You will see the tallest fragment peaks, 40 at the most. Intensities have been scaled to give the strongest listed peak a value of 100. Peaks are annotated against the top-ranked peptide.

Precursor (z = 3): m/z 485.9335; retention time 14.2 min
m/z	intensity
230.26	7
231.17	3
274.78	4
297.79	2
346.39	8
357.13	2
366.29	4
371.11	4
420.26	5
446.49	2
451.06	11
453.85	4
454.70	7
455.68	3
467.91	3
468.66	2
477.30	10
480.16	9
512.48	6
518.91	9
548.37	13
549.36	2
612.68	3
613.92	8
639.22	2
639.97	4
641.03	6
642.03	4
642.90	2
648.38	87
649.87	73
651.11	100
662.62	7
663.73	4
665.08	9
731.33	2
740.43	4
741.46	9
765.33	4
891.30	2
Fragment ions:
m/z 451.06: y(1)
m/z 548.37: y(2)
m/z 274.78: y(2) 2+
m/z 765.33: y(4)
m/z 518.91: y(6) 2+
m/z 420.26: b(1)
m/z 454.70: b(5) 2+
m/z 480.16: parent-H2O 3+
m/z 549.36: y(2) iso1
Proposed peptide: [+304.2071]-DRDGC[+57.0215]PK[+304.2071]
Estimated probability: 90%
Modified residues: a TMTpro tag on the N-terminus, carbamidomethylation on C5 and a TMTpro tag on K7; Calculated monoisotopic mass: 1454.7797 Da; Mass error: -0.7 ppm; Share of listed intensity explained: 14%; Backbone bonds with an ion: 4 of 6; Protein: PHD finger-like domain-containing protein 5A (PHF5A, Q7RTV0); Neutral mass: 1454.779 Da

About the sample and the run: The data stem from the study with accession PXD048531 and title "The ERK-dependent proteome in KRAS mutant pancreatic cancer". organism=Homo sapiens. Recorded for this sample: material: cultured cells; health: pancreatic ductal adenocarcinoma (KRAS mutant); extract: total peptides (global proteome); multiplexed conditions: SCH772984 1 uM vs vehicle (DMSO), 1 h and 24 h; fraction: 15. Protein digestion was performed with trypsin. Recorded with CID fragmentation (instrument: Orbitrap Fusion Lumos). Fragment m/z values are accurate only to about 0.5.